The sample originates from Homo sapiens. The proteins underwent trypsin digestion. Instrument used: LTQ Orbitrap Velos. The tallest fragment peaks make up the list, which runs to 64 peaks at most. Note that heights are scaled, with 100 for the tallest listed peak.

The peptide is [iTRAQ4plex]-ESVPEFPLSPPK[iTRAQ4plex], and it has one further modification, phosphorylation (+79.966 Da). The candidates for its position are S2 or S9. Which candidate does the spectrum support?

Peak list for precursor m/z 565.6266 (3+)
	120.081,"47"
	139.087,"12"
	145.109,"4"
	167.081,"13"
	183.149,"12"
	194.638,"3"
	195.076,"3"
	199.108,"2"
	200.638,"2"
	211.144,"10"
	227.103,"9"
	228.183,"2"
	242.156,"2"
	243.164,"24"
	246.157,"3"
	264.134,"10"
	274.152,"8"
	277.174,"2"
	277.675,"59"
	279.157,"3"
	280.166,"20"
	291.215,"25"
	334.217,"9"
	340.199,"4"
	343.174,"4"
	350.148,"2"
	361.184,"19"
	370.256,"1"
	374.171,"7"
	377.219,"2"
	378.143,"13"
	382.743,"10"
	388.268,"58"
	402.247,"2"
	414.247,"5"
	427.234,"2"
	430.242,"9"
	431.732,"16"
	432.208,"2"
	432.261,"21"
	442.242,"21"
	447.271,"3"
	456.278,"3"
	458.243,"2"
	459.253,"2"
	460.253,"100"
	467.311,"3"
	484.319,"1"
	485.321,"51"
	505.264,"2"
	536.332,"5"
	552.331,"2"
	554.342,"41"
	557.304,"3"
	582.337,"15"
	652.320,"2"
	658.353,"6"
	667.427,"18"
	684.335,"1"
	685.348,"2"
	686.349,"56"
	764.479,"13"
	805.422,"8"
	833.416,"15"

ion(s): b2 at 361.184, b3 at 460.253 and b5 at 686.349 | fits: S9 | does not fit: S2. Site: S9. Peptide: [iTRAQ4plex]-ESVPEFPLS[Phospho]PPK[iTRAQ4plex].

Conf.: high, 99%
Fragment ions: 120.08: imm. F | 145.11: tag ion | 183.15: int. PL-28 | 194.64: y2^2+ | 199.11: int. PE-28 | 211.14: int. PL | 227.10: int. PE | 243.16: y3^2+ | 246.16: a1 | 274.15: b1 | 277.68: y4-98^2+ | 291.22: y1 | 334.22: y5-98^2+ | 343.17: b2-18 | 361.18: b2 | 370.26: y2-18 | 374.17: int. PEF | 378.14: int. PLS[Phospho] | 382.74: y6-98^2+ | 388.27: y2 | 431.73: y6^2+ | 432.26: a3 | 442.24: b3-18 | 456.28: y7-98^2+ | 460.25: b3 | 467.31: y3-18 | 485.32: y3 | 505.26: y7^2+ | 554.34: y4-98 | 557.30: b4 | 652.32: y4 | 658.35: a5 | 667.43: y5-98 | 686.35: b5 | 764.48: y6-98 | 805.42: a6 | 833.42: b6